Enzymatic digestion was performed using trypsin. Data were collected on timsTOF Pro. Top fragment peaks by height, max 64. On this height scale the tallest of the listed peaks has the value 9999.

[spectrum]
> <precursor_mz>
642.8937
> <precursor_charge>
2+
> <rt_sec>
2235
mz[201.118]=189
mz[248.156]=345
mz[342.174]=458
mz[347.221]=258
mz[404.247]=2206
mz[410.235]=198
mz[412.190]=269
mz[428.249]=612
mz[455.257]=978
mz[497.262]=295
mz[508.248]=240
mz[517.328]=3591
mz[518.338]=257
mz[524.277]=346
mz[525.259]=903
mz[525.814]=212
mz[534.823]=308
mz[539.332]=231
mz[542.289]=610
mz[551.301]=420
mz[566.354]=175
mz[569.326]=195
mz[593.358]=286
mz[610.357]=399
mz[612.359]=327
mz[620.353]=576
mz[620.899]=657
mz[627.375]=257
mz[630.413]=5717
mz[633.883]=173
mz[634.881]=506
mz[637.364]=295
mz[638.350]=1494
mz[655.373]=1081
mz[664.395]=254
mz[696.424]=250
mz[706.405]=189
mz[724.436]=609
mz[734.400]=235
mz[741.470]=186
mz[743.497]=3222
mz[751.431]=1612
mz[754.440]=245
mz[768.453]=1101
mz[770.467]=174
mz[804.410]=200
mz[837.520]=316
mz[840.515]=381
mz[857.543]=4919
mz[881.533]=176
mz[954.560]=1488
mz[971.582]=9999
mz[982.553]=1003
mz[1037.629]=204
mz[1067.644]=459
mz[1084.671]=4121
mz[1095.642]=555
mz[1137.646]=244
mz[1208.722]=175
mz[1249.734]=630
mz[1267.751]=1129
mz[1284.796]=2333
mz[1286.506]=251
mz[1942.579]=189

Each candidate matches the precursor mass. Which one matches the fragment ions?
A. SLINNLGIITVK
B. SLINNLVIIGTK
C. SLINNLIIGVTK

C (SLINNLIIGVTK).

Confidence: high
Peaks accounted for:
201.118: b2
248.156: y2
342.174: internal-INN
347.221: y3
404.247: y4
410.235: b4-H2O
428.249: b4
455.257: internal-LINN
517.328: y5
524.277: b5-H2O
525.259: b5-NH3
542.289: b5
627.375: a6
630.413: y6
633.883: p-H2O²⁺
637.364: b6-H2O
638.350: b6-NH3
655.373: b6
743.497: y7
751.431: b7-NH3
768.453: b7
840.515: y8-NH3
857.543: y8
881.533: b8
954.560: y9-NH3
971.582: y9
1037.629: b10
1067.644: y10-NH3
1084.671: y10